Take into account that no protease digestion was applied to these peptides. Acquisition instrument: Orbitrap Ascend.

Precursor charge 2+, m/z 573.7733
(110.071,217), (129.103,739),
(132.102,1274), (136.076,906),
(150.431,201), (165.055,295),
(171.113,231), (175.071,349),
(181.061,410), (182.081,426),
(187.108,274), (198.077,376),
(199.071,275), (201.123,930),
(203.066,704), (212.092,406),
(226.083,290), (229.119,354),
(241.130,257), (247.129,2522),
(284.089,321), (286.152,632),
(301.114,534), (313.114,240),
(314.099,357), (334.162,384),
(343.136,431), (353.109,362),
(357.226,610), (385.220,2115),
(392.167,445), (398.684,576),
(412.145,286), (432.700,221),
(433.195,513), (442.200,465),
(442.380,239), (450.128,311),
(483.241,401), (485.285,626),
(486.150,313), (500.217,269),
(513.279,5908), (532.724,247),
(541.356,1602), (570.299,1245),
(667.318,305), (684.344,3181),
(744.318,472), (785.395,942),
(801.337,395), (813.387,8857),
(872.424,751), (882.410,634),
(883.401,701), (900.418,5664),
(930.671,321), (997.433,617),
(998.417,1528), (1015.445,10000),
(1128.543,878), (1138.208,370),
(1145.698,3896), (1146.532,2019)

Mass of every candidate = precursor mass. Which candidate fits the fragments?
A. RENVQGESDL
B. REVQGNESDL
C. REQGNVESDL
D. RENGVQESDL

B - REVQGNESDL. Counting the matched b and y ions gives 8 for A, 11 for B, 8 for C and 8 for D.

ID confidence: very high, 99%
Peak annotations: 1015.445 (b9), 813.387 (b7), 513.279 (b4), 900.418 (b8), 684.344 (b6), 247.129 (y2), 385.220 (b3), 1146.532 (p), 998.417 (b9-NH3), 132.102 (y1), 570.299 (b5), 785.395 (a7), 872.424 (a8), 203.066 (internal-SD), 882.410 (b8-H2O), 286.152 (b2), 485.285 (a4), 997.433 (b9-H2O), 357.226 (a3), 398.684 (b7-NH3^2), 301.114 (internal-GNE), 744.318 (y7-H2O), 442.200 (b8-NH3^2), 334.162 (y3), 229.119 (y2-H2O), 175.071 (internal-SD-CO), 667.318 (b6-NH3)